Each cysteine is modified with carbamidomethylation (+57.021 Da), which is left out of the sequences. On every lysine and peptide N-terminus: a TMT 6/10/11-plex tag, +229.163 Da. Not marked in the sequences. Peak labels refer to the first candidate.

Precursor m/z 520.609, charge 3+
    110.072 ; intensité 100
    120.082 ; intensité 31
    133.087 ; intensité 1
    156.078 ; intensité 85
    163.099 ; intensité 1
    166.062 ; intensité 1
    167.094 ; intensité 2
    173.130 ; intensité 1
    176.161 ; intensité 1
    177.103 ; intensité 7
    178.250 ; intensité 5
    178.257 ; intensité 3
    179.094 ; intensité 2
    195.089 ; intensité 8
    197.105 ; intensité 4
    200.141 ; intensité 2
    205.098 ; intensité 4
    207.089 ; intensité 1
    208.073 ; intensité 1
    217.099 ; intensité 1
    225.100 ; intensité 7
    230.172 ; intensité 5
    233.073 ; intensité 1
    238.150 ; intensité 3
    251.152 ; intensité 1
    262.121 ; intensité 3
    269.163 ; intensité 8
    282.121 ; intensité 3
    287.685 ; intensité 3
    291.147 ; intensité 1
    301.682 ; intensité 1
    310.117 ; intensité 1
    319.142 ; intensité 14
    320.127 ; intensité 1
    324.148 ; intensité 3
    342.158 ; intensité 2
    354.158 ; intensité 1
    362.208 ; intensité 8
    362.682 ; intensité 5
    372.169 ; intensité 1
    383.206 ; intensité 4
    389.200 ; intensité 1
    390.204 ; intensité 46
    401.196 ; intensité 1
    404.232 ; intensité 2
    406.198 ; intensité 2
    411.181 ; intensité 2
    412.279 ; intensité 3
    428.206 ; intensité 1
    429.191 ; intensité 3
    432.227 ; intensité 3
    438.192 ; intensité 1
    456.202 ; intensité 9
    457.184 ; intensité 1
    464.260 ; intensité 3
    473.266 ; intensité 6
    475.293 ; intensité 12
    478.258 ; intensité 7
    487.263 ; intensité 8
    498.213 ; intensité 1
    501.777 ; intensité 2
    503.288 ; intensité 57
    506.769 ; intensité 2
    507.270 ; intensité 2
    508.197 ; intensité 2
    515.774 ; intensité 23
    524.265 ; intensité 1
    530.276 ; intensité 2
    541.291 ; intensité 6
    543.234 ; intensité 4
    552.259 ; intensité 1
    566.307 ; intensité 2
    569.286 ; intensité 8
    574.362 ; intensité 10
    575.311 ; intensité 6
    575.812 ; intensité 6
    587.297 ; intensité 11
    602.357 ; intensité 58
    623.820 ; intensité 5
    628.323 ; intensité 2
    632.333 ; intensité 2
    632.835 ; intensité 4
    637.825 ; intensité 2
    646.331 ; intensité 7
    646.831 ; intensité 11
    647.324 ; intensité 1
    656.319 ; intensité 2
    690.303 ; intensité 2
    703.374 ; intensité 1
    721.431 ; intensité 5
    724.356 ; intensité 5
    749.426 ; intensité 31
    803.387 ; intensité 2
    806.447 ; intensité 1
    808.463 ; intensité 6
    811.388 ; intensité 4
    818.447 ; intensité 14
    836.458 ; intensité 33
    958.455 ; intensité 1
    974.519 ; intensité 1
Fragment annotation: 156.078 = y1 | 269.163 = y2 | 383.206 = y3 | 530.276 = y4 | 587.297 = y5 | 724.356 = y6 | 362.682 = y6++ | 811.388 = y7 | 406.198 = y7++ | 958.455 = y8 | 390.204 = b1 | 503.288 = b2 | 602.357 = b3 | 749.426 = b4 | 836.458 = b5 | 487.263 = b6++ | 515.774 = b7++ | 646.331 = b9++ | 251.152 = y2-H2O | 818.447 = b5-H2O | 478.258 = b6-H2O++ | 506.769 = b7-H2O++ | 362.208 = a1 | 475.293 = a2 | 574.362 = a3 | 721.431 = a4 | 808.463 = a5 | 167.094 = HG-CO internal | 177.103 = GF-CO internal | 195.089 = HG internal | 197.105 = SH-CO internal | 205.098 = GF internal | 207.089 = SH-H2O internal | 225.100 = SH internal | 262.121 = FN internal | 282.121 = SHG internal | 319.142 = GFN internal | 342.158 = HGF internal | 354.158 = FSH-H2O internal | 372.169 = FSH internal | 429.191 = FSHG internal | 432.227 = GFNI internal | 456.202 = HGFN internal | 110.072 = immonium H | 120.082 = immonium F | 230.172 = cleaved tag
Top candidate: CLVFSHGFNIH - confident, 99%
Modifications: only the fixed ones; Chemical formula: C69[13C]4H107N18[15N]O17S; Intensity explained: 83%; Bonds covered: 10 of 10; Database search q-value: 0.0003; Protein match: Ketol-acid reductoisomerase (NADP(+)) (ilvC, B8FU98); Observed mass: 1558.805 Da; Cleavage: one end was not made by the enzyme

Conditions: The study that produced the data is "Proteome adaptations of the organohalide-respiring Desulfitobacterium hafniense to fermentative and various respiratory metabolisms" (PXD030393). Species: Desulfitobacterium hafniense DCB-2. Proteins were digested with trypsin. Fragment spectra were generated by HCD and measured on Orbitrap Fusion Lumos.